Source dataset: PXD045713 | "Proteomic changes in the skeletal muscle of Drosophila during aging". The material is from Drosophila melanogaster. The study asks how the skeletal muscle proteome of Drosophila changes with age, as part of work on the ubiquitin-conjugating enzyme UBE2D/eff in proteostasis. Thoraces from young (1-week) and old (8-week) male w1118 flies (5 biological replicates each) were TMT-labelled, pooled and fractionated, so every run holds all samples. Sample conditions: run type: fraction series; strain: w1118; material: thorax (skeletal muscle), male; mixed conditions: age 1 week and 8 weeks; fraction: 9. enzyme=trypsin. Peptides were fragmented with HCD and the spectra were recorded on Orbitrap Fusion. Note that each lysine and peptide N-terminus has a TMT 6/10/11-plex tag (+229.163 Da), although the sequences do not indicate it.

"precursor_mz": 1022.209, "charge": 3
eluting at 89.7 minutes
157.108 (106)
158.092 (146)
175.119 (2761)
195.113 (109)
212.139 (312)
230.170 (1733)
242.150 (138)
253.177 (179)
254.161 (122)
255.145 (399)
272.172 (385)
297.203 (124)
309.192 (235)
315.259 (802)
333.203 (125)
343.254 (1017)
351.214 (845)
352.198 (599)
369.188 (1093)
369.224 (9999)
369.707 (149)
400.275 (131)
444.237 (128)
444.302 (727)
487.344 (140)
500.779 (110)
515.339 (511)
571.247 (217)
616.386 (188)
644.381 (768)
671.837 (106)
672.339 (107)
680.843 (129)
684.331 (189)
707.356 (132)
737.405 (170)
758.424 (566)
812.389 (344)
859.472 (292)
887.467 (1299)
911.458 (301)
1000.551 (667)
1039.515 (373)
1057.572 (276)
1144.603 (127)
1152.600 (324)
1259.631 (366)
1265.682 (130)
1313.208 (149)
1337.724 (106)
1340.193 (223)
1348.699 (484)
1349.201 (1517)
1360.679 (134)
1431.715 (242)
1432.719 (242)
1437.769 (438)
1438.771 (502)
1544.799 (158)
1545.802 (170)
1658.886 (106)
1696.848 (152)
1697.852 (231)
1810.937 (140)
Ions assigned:
175.119 y1 +R
272.172 y2 +P
369.224 y3 +P
737.405 y6 +RPD
343.254 b1 +I
444.302 b2 +T
515.339 b3 +A
644.381 b4 +E
758.424 b5 +N
887.467 b6 +E
1000.551 b7 +L
1057.572 b8 +G
1144.603 b9 +S
1259.631 b10 +D
1360.679 b11 +T
1431.715 b12 +A
1544.799 b13 +I
1348.699 b23 2+
157.108 y1-H2O
158.092 y1-NH3
254.161 y2-H2O
255.145 y2-NH3
351.214 y3-H2O
352.198 y3-NH3
1340.193 b23-NH3 2+
315.259 a1
487.344 a3
616.386 a4
859.472 a6
195.113 int(PP)
242.150 int(IQ)
369.188 int(DRP)
230.170 cleaved tag
1349.201 b23 2+ 13C
1432.719 b12 13C
1545.802 b13 13C
First choice: ITAENELGSDTAIIQVQISDRPDPPR [firm, 99%]
Modifications: only the fixed ones | Monoisotopic mass: 3063.6039 Da | Share of listed intensity explained: 84% | Bonds covered: 17 of 25 | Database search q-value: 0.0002 | Protein match: Bent, isoform F (bt, D1YSG0) | Location: 7816-7841 | Order not shown by the fragments: I14-D20, R21-D23